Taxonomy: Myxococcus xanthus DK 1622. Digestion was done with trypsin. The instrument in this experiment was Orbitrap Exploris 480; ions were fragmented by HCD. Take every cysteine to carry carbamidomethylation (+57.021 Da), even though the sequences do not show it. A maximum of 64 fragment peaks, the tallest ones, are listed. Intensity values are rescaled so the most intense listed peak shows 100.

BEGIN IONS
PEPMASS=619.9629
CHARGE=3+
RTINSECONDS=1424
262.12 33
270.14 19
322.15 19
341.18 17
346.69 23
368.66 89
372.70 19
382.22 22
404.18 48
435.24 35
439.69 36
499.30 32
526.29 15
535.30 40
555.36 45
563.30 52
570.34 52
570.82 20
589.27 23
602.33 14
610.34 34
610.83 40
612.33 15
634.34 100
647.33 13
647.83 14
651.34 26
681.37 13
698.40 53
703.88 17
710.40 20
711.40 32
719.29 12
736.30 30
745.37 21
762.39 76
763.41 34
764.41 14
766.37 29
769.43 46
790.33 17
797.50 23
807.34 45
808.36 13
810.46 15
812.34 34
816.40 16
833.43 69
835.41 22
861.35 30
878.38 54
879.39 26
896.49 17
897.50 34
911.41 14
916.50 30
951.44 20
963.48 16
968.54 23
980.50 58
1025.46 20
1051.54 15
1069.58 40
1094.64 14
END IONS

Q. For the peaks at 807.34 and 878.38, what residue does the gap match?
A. For a gap of 71.04, the match is alanine (A), with residue mass 71.04.

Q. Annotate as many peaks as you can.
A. 262.12 [b2+], 322.15 [y2+], 435.24 [y3+], 499.30 [y4-CH4SO+], 563.30 [y4+], 570.34 [y5-CH4SO+], 589.27 [b5+], 634.34 [y5+], 698.40 [y6-CH4SO+], 719.29 [b6-NH3+], 736.30 [b6+], 745.37 [y6-NH3+], 762.39 [y6+], 769.43 [y7-CH4SO+], 790.33 [b7-NH3+], 807.34 [b7+], 816.40 [y7-NH3+], 833.43 [y7+], 861.35 [b8-NH3+], 878.38 [b8+], 916.50 [y8-CH4SO+], 963.48 [y8-NH3+], 980.50 [y8+], 1025.46 [b9+], 1051.54 [y9+]

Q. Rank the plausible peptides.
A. FNAQQM[Oxidation]AAFAQAQLM[Oxidation]R
Est. probability: 99%
Could also be: none in contention

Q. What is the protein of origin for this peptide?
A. Uncharacterized protein (MXAN_4835, Q1D2X7), residues 171 to 186.

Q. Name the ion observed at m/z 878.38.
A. The ion observed at m/z 878.38 is b8+. It represents the first 8 residues (FNAQQMAA), charge 1+.

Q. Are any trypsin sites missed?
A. Missed cleavages: none.